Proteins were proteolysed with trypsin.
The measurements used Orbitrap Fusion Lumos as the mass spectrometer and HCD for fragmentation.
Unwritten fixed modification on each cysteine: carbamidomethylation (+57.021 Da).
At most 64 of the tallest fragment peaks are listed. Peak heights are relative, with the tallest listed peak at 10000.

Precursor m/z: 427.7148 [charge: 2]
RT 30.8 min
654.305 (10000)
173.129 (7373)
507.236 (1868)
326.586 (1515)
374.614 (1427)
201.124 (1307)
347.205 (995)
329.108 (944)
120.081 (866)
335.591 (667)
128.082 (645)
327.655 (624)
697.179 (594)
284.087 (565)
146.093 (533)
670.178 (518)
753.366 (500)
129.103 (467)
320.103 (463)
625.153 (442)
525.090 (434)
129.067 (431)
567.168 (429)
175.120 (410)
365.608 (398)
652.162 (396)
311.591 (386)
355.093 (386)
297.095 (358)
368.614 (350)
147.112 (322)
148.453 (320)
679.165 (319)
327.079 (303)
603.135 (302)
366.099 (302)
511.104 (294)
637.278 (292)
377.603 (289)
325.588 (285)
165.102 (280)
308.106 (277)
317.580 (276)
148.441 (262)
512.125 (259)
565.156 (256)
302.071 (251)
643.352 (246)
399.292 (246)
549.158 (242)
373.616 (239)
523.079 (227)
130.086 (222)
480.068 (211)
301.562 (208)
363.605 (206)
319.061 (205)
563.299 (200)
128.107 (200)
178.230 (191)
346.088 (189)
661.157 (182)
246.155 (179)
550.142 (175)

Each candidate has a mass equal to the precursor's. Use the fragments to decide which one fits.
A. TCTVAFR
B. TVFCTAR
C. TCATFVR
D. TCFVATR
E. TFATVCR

B fits best. Matching the b and y ions to the spectrum gives 2 for A, 7 for B, 2 for C, 3 for D and 2 for E.

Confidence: 0.99
Peak identities: 120.081 imm. F; 173.129 a2; 175.120 y1; 201.124 b2; 246.155 y2; 308.106 internal FC; 327.655 y5^2; 347.205 y3; 507.236 y4; 637.278 y5-NH3; 654.305 y5